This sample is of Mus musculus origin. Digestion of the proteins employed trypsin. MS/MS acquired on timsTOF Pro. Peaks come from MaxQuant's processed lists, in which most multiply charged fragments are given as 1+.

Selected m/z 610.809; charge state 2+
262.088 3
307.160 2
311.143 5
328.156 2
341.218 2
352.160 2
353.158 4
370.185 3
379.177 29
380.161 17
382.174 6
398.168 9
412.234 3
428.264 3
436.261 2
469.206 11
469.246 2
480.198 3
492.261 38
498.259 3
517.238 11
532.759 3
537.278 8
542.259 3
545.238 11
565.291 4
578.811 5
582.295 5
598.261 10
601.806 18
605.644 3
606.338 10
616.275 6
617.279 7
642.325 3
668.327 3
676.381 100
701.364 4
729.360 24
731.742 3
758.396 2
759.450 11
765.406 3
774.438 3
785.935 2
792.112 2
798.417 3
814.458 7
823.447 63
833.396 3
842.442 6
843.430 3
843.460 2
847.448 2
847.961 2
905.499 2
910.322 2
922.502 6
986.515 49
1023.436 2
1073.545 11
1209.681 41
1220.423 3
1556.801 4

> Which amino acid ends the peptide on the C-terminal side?
R = arginine.

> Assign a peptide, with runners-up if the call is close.
FSYFALIGM(ox)R
ID confidence: 0.99

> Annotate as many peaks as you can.
y6 = 676.381, y7 = 823.447, y8 = 986.515, y4 = 492.261, y3 = 379.177, b6 = 729.360, p-H2O++ = 601.806, b3-H2O = 380.161, b4 = 545.238, y9 = 1073.545, y7-CH4SO = 759.450, int(SYFA) = 469.206, b5-H2O = 598.261, b3 = 398.168, y9++ = 537.278, int(YFA) = 382.174, b5 = 616.275, b7 = 842.442, p-CH4SO++ = 578.811, a6 = 701.364, y4-CH4SO = 428.264, y7++ = 412.234

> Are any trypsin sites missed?
None present.

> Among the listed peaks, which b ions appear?
b3, b4, b5, b6 and b7.

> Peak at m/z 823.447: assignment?
mz=823.447; ion=y7; description=the last 7 residues (FALIGMR), charge 1+